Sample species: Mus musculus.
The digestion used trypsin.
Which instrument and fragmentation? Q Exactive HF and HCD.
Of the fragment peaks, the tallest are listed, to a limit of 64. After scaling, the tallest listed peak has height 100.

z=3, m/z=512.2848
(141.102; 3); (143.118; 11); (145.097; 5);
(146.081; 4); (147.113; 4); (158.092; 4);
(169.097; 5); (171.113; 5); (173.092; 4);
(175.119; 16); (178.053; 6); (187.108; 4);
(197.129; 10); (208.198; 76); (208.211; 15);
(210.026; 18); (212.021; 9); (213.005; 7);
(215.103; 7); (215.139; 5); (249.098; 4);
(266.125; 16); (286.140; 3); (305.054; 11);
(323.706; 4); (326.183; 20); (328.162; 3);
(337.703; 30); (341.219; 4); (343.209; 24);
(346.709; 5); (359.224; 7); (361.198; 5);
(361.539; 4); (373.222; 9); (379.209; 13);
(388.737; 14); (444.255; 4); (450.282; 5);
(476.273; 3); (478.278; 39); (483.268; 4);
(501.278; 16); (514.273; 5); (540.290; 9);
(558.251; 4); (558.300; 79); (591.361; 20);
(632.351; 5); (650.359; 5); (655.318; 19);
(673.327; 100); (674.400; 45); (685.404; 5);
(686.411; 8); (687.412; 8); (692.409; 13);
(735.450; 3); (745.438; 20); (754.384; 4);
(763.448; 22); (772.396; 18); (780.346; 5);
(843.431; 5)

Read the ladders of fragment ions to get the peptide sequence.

The precursor has m/z 512.2848 and charge 3+, which gives a neutral mass of 1533.833 Da.

y series from the C-terminal end, starting value H2O + H+ (19.018):
y1 175.119: +156.101 = R
y3 343.209: +168.090 = a gap that may be A + P (this step gives no order)
y4 444.255: +101.046 = T
y5 501.278: +57.023 = G
y6 558.300: +57.022 = G
y7 673.327: +115.027 = D
y8 772.396: +99.069 = V
y9 843.431: +71.035 = A
Last y -> MH+ (whole peptide): 691.41 = a gap (residues unknown)

Series: b; read from: N-terminus; start: a proton (1.007):
b2 266.125: +265.118 = a gap that may be H + Q (this step gives no order)
b3 379.209: +113.084 = L/I
b4 478.278: +99.069 = V
b5 591.361: +113.083 = L/I
b6 692.409: +101.048 = T
b7 763.448: +71.039 = A

So far the sequence reads [265.118 Da]LVLTAVDGGT[168.090 Da]R, with masses in place of the unread parts. Mass does not tell L from I, so L stands for either.

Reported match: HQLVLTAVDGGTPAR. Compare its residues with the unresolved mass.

265.118: HQ, 265.117 by calculation
168.090: PA, 168.090 by calculation
The peptide's calculated mass is 1533.826 Da.

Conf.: 99%
Matched peaks: internal-PA-CO 141.102, internal-AV-CO 143.118, internal-TA-CO 145.097, y1-NH3+ 158.092, internal-PA 169.097, internal-AV 171.113, internal-TA 173.092, y1+ 175.119, internal-VD-CO 187.108, internal-LT-H2O 197.129, internal-VD 215.103, internal-LT 215.139, b2-NH3+ 249.098, b2+ 266.125, internal-AVD 286.140, y3-NH3+ 326.183, y7-H2O++ 328.162, b6-H2O++ 337.703, internal-QLV 341.219, y3+ 343.209, b6++ 346.709, b3-H2O+ 361.198, b7-H2O++ 373.222, b3+ 379.209, y4+ 444.255, a4+ 450.282, b4+ 478.278, y5-H2O+ 483.268, y5+ 501.278, y6-H2O+ 540.290, y6+ 558.300, b5+ 591.361, y7-H2O+ 655.318, y7+ 673.327, b6-H2O+ 674.400, b6+ 692.409, a7+ 735.450, b7-H2O+ 745.438, y8-H2O+ 754.384, b7+ 763.448, y8+ 772.396, y9+ 843.431